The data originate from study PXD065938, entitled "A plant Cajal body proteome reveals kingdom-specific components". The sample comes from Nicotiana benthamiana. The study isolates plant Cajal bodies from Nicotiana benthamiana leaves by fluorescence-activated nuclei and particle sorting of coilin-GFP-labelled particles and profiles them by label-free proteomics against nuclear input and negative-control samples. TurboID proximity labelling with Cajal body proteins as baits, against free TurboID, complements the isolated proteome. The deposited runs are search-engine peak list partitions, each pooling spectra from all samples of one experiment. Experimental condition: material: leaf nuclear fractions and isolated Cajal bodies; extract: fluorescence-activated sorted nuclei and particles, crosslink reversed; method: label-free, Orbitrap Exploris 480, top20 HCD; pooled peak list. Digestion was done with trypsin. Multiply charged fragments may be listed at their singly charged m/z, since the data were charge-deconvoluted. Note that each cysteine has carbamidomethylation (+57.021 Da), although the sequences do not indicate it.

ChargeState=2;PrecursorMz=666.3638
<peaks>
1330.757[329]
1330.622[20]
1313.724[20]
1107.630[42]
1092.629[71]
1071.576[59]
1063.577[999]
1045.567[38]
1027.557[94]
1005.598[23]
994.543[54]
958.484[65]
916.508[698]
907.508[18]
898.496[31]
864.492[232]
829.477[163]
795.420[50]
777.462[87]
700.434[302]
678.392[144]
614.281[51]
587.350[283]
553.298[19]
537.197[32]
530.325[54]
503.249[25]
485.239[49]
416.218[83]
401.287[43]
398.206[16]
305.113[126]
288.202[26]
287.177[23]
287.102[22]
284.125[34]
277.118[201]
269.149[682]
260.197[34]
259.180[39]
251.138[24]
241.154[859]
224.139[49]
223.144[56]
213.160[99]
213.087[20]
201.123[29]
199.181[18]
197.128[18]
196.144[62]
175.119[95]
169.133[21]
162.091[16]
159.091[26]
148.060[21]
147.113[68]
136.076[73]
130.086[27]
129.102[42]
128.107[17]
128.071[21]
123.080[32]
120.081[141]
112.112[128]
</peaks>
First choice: [Delta:H(2)C(2)]-ELFSEIGELIR
Posterior probability: 70%
Measured neutral mass: 1330.713 Da
Annotation: y1 +R 175.12 | y2 +I 288.20 | y3 +L 401.29 | y4 +E 530.33 | y5 +G 587.35 | y6 +I 700.43 | y7 +E 829.48 | y8 +S 916.51 | y9 +F 1063.58 | b2 +[Delta:H(2)C(2)]-EL 269.15 | b3 +F 416.22 | b4 +S 503.25 | y8-H2O 898.50 | y9-H2O 1045.57 | b2-H2O 251.14 | b3-H2O 398.21 | b4-H2O 485.24 | b5-H2O 614.28 | a1 128.07 | a2 241.15 | imm(F) 120.08